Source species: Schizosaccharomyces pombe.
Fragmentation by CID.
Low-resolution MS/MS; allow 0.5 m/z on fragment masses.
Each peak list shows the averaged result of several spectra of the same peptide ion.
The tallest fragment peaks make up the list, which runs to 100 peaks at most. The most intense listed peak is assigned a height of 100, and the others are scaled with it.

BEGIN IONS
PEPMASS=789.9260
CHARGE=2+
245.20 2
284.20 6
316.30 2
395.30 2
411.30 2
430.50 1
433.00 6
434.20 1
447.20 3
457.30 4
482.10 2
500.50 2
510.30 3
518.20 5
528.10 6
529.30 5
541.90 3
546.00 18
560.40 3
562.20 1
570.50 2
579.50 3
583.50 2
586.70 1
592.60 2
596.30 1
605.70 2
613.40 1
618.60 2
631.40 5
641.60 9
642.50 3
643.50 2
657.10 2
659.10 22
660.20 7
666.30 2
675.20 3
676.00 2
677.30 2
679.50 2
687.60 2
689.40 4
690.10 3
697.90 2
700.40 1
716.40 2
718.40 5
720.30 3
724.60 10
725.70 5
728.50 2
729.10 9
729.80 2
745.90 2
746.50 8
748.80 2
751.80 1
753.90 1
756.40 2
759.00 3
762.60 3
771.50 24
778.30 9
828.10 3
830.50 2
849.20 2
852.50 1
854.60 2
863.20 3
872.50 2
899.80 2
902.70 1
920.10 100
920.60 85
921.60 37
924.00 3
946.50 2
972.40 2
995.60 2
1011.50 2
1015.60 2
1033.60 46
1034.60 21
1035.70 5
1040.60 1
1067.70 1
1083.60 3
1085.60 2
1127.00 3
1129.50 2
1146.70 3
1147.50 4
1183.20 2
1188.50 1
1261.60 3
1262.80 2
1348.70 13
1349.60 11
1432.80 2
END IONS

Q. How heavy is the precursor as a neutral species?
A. 1577.837 Da, found by subtracting 1.00728 from the m/z and multiplying the difference by 2.

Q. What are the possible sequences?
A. MVSDILPVDLTFTK [0.99]

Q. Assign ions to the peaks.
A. y8 920.10, y9 1033.60, b6 659.10, y9 M+1 1034.60, b5 546.00, y12 1348.70, y12 M+1 1349.60, y13++ 724.60, b6 M+1 660.20, b4 433.00, b5-H2O 528.10, a5 518.20, y10 1146.70, b10 1083.60, y11 1261.60, y3 395.30, b13 1432.80